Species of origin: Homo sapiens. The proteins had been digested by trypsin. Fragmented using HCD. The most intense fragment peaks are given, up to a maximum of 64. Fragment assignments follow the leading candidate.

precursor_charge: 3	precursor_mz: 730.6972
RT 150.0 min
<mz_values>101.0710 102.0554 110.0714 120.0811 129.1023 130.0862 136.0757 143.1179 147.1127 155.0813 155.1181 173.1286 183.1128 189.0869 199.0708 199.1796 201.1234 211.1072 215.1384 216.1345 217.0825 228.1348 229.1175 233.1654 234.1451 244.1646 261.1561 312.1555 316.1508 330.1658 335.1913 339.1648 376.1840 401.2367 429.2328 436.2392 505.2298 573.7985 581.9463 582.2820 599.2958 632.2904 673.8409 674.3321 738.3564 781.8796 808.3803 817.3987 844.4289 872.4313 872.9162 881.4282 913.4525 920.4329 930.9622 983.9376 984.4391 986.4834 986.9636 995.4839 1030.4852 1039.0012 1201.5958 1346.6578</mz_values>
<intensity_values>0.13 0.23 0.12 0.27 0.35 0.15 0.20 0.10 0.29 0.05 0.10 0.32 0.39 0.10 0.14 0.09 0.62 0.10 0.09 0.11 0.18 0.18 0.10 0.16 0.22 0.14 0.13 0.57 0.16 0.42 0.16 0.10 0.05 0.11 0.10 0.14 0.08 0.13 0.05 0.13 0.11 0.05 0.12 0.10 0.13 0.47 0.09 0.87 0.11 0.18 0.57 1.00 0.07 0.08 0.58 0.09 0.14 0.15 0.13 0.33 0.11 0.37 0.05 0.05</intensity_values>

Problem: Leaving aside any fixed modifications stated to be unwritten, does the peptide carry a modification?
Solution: Negative.

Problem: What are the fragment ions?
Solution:
147.11: y1
234.15: y2
335.19: y3
436.24: y4
599.30: y5
573.80: y9++
673.84: y11++
738.36: y12++
781.88: y13++
817.40: y14++
881.43: y15++
930.96: y16++
995.48: y17++
1039.00: y18++
201.12: b2
330.17: b3
429.23: b4
129.10: y1-H2O
130.09: y1-NH3
216.13: y2-H2O
582.28: y5-NH3
872.43: y15-H2O++
872.92: y15-NH3++
986.48: y17-H2O++
986.96: y17-NH3++
1030.49: y18-NH3++
183.11: b2-H2O
312.16: b3-H2O
173.13: a2
401.24: a4
189.09: TS internal
199.07: SE-H2O internal
211.11: EV-H2O internal
217.08: SE internal
228.13: VQ internal
229.12: EV internal
316.15: SEV internal
101.07: imm. Q
102.06: imm. E
120.08: imm. F
136.08: imm. Y

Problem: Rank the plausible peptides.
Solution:
- LSEVQASEAEMRLFYTTSK (confidence 99%)

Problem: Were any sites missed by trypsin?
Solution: 1 (after R12).